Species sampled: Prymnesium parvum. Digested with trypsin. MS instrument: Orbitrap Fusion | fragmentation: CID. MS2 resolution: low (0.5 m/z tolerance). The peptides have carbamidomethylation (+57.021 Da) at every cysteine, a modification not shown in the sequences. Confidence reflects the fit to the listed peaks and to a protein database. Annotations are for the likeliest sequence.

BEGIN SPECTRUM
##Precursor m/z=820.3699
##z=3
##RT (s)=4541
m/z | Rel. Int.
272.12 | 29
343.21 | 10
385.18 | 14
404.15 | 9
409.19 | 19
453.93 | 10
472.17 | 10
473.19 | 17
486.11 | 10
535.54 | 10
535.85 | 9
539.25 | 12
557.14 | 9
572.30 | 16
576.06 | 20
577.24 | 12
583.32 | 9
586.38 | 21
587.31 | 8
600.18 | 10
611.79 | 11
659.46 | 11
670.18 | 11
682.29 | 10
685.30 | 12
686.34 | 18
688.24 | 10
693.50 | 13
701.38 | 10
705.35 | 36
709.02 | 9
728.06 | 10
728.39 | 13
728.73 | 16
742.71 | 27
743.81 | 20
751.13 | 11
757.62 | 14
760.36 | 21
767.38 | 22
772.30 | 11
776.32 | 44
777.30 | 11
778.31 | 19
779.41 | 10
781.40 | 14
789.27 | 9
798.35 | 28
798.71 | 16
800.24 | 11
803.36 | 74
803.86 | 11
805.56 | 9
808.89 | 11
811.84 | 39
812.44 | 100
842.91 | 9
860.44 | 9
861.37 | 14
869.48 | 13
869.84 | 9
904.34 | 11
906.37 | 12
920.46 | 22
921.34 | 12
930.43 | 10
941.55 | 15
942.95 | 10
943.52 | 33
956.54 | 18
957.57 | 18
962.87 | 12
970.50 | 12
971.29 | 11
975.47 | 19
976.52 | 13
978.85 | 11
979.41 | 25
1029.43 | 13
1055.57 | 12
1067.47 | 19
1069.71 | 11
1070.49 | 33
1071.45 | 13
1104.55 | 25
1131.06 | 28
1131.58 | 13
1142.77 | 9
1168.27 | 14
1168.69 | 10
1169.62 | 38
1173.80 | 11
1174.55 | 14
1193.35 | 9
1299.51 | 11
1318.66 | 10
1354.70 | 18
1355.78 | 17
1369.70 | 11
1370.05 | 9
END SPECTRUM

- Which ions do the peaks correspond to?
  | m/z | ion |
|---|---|
| 404.15 | y3 |
| 705.35 | y6 |
| 776.32 | y7 |
| 904.34 | y8 |
| 975.47 | y9 |
| 811.84 | y14^2 |
| 1173.80 | y21^2 |
| 778.31 | b14^2 |
| 777.30 | y7 isotope |
| 976.52 | y9 isotope |

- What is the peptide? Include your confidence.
  LSSSEAFDHPWVQAQAEGDQEK
How sure: 0.99

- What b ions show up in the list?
  b14.

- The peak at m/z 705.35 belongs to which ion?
  Peak at m/z 705.35, assigned y6: the last 6 residues (EGDQEK), charge 1+.

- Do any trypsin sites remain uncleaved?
  It has none.